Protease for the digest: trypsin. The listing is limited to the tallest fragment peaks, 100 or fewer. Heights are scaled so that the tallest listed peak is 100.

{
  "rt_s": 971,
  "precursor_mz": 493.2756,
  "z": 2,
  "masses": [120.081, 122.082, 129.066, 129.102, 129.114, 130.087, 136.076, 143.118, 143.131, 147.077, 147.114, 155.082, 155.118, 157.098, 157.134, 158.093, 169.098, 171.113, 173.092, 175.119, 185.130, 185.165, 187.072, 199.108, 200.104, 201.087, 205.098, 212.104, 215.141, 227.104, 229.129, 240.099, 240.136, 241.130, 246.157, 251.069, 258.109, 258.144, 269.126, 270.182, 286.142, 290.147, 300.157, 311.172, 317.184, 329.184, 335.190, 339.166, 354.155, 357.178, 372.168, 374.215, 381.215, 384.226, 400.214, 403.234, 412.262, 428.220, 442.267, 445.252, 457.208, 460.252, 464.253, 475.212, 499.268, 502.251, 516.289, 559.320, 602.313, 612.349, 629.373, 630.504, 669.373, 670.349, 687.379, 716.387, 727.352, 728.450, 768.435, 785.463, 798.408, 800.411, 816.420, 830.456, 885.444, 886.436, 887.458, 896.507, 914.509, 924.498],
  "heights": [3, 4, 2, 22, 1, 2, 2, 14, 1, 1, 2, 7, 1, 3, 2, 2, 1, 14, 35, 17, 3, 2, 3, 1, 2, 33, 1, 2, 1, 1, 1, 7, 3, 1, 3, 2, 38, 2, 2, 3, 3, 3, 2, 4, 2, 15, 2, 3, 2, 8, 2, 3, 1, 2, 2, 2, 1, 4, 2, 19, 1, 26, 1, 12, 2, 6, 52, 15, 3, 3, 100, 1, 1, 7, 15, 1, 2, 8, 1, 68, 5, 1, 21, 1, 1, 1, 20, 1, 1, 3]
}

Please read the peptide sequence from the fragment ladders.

The precursor, m/z 493.2756 with charge state 2+, has neutral mass 984.537 Da.

y series (read from the C-terminus; start 19.018, water plus a proton):
y1 175.119: +156.101 = R
y2 246.157: +71.038 = A
y3 374.215: +128.058 = Q
y4 445.252: +71.037 = A
y5 516.289: +71.037 = A
y6 629.373: +113.084 = L/I
y7 728.450: +99.077 = V
y8 785.463: +57.013 = G
y9 914.509: +129.046 = tentatively E
Last y ion to MH+: 71.03 = A

Here is the b series, read from the N-terminus and starting from a proton (1.007):
b2 201.087: +200.080 = possibly A + E
b3 258.109: +57.022 = G
b4 357.178: +99.069 = V

Putting the steps together: A{129.046}GVLAAQAR. This is not a full sequence. Mass does not tell L from I, so L stands for either.

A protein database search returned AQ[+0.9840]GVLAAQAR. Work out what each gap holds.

Q[+0.9840] weighs 129.043, for the gap of 129.046.
The peptide's calculated mass is 984.535 Da.

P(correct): 0.99
Identified fragments:
129.102: internal GV-CO
129.114: immonium R
157.098: internal GV
157.134: internal LA-CO
158.093: y1-NH3
173.092: a2
175.119: y1
185.130: internal LA
187.072: internal Q[+0.9840]G
200.104: internal AQ
201.087: b2
229.129: y2-NH3
240.099: b3-H2O
246.157: y2
258.109: b3
270.182: internal GVL
286.142: internal Q[+0.9840]GV
329.184: a4
339.166: b4-H2O
357.178: b4
374.215: y3
384.226: internal LAAQ
445.252: y4
499.268: y5-NH3
516.289: y5
612.349: y6-NH3
629.373: y6
728.450: y7
768.435: y8-NH3
785.463: y8
914.509: y9